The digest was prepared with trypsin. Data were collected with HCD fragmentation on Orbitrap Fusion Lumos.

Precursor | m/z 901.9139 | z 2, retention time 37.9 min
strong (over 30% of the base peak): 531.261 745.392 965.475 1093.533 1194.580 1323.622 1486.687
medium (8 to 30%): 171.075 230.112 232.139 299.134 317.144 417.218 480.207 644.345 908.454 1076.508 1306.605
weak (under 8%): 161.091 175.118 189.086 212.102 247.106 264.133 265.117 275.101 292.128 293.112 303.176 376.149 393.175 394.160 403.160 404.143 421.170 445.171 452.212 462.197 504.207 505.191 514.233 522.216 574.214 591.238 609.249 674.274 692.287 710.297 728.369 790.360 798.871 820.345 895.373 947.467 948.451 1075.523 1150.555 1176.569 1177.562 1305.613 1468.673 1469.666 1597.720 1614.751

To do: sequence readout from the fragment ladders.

Precursor m/z 901.9139 at 2+ works out to 1801.813 Da neutral mass.

y ions read from the C-terminal end; the starting point is water plus a proton (19.018):
y1 175.118: +156.100 = R
y2 232.139: +57.021 = G
y3 303.176: +71.037 = A
y4 417.218: +114.042 = N
y5 531.261: +114.043 = N
y6 644.345: +113.084 = L/I
y7 745.392: +101.047 = T
y8 908.454: +163.062 = Y
y9 965.475: +57.021 = G
y10 1093.533: +128.058 = Q
y11 1194.580: +101.047 = T
y12 1323.622: +129.042 = E
y13 1486.687: +163.065 = Y
y14 1614.751: +128.064 = Q
What remains between the final y ion and the whole peptide (MH+)? 188.07 = a gap (could be G + M, or S + T, in either order)

Series: b; read from: N-terminus; start: a proton (1.007):
b2 189.086: +188.079 = a gap (could be G + M, or S + T, in either order)
b3 317.144: +128.058 = Q
b4 480.207: +163.063 = Y
b5 609.249: +129.042 = E
b6 710.297: +101.048 = T
b8 895.373: +185.076 = a gap (could be A + N, or G + Q, in either order)

That gives {188.079}QYETQGYTLNNAGR; these steps do not settle the rest. L = Leu or Ile.

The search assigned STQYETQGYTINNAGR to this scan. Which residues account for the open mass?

ST weighs 188.080, for the gap of 188.079.
The whole peptide comes to 1801.823 Da, against 1801.813 measured.

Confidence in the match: very high
Ion assignments: 161.091 = a(2); 171.075 = b(2)-H2O; 175.118 = y(1); 189.086 = b(2); 212.102 = internal TQ-H2O; 230.112 = internal TQ; 232.139 = y(2); 247.106 = internal YT-H2O; 264.133 = internal QY-CO; 265.117 = internal YT; 275.101 = internal YE-H2O; 292.128 = internal QY; 293.112 = internal YE; 299.134 = b(3)-H2O; 303.176 = y(3); 317.144 = b(3); 376.149 = internal YET-H2O; 393.175 = internal TQY; 394.160 = internal YET; 403.160 = internal QYE-H2O; 417.218 = y(4); 421.170 = internal QYE; 452.212 = a(4); 462.197 = b(4)-H2O; 480.207 = b(4); 514.233 = y(5)-NH3; 522.216 = internal TQYE; 531.261 = y(5); 591.238 = b(5)-H2O; 609.249 = b(5); 644.345 = y(6); 692.287 = b(6)-H2O; 710.297 = b(6); 728.369 = y(7)-NH3; 745.392 = y(7); 798.871 = y(14)-H2O++; 820.345 = b(7)-H2O; 895.373 = b(8); 908.454 = y(8); 947.467 = y(9)-H2O; 948.451 = y(9)-NH3; 965.475 = y(9); 1075.523 = y(10)-H2O; 1076.508 = y(10)-NH3; 1093.533 = y(10); 1176.569 = y(11)-H2O; 1177.562 = y(11)-NH3; 1194.580 = y(11); 1305.613 = y(12)-H2O; 1306.605 = y(12)-NH3; 1323.622 = y(12); 1468.673 = y(13)-H2O; 1469.666 = y(13)-NH3; 1486.687 = y(13); 1597.720 = y(14)-NH3; 1614.751 = y(14)